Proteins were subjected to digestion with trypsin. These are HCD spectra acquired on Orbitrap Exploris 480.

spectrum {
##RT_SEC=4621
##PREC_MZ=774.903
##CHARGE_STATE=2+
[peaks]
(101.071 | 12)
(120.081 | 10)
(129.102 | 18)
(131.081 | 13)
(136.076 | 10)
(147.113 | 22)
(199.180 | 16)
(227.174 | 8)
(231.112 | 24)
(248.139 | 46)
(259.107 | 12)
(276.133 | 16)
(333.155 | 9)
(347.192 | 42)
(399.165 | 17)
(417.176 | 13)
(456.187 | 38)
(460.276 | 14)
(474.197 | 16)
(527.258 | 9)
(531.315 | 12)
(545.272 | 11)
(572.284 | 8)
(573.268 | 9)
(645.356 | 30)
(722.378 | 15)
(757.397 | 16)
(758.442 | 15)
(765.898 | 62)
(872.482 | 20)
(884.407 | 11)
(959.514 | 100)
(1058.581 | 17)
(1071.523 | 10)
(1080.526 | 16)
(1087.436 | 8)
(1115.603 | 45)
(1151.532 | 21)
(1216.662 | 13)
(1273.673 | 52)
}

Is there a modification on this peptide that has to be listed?
No.

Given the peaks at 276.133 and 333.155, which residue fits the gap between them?
Measured gap 57.022 versus residue mass 57.021: a match to glycine (G).

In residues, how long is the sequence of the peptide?
It has 15 residues.

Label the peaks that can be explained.
y1 +K 147.113, y3 +AE 347.192, y4 +I 460.276, y5 +A 531.315, y6 +N 645.356, y7 +I 758.442, y8 +N 872.482, y9 +S 959.514, y10 +V 1058.581, y11 +G 1115.603, y12 +T 1216.662, b2 +QF 276.133, b3 +G 333.155, y1-H2O 129.102, b2-NH3 259.107, b4-NH3 417.176, b5-NH3 474.197, b6-H2O 572.284, b6-NH3 573.268, b11-H2O 1071.523, a1 101.071, a2 248.139, prec-H2O++ 765.898, immonium F 120.081

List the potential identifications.
QFGTGVSNINAIAEK (confidence 99%)